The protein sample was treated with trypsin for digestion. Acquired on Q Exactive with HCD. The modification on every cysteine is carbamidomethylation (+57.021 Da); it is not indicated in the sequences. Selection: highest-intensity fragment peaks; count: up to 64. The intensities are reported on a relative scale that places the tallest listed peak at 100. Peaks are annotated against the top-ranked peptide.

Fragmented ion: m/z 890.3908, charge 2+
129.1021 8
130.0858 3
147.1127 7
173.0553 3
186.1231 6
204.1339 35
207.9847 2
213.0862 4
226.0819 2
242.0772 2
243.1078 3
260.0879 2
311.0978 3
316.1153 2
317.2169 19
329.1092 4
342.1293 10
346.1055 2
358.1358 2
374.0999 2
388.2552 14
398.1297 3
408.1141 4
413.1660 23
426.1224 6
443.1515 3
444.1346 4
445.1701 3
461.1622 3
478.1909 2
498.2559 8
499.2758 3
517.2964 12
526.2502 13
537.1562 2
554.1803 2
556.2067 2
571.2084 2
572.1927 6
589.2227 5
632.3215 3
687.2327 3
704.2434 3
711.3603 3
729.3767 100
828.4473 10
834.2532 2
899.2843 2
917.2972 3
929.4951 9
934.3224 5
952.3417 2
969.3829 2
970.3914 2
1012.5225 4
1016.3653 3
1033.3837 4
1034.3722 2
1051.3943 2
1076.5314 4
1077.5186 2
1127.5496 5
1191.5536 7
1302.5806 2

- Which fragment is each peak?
  129.1021 is y1-H2O; 130.0858 is y1-NH3; 147.1127 is y1; 173.0553 is b2; 186.1231 is y2-H2O; 204.1339 is y2; 213.0862 is int(PD); 242.0772 is b3-H2O; 243.1078 is int(NQ); 260.0879 is b3; 316.1153 is int(DEA); 317.2169 is y3; 329.1092 is b4-H2O; 342.1293 is int(PDE); 358.1358 is int(NQD); 388.2552 is y4; 413.1660 is int(PDEA); 443.1515 is b5-H2O; 444.1346 is b5-NH3; 445.1701 is int(SNQD); 461.1622 is b5; 517.2964 is y5; 526.2502 is int(PDEAI); 571.2084 is b6-H2O; 572.1927 is b6-NH3; 589.2227 is b6; 632.3215 is y6; 704.2434 is b7; 711.3603 is y7-H2O; 729.3767 is y7; 828.4473 is y8; 834.2532 is b8-NH3; 929.4951 is y9; 934.3224 is b9-H2O; 952.3417 is b9; 1033.3837 is b10-H2O; 1034.3722 is b10-NH3; 1051.3943 is b10; 1076.5314 is y10; 1127.5496 is y11-CH4SO; 1191.5536 is y11; 1302.5806 is y12-NH3

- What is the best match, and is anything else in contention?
  N(+0.98)GSSNQDM(+15.99)TVPDEAIGK
Confidence: good, 95%
Could also be: none

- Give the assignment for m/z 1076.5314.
  m/z 1076.5314 = y10; the last 10 residues (MTVPDEAIGK), charge 1+.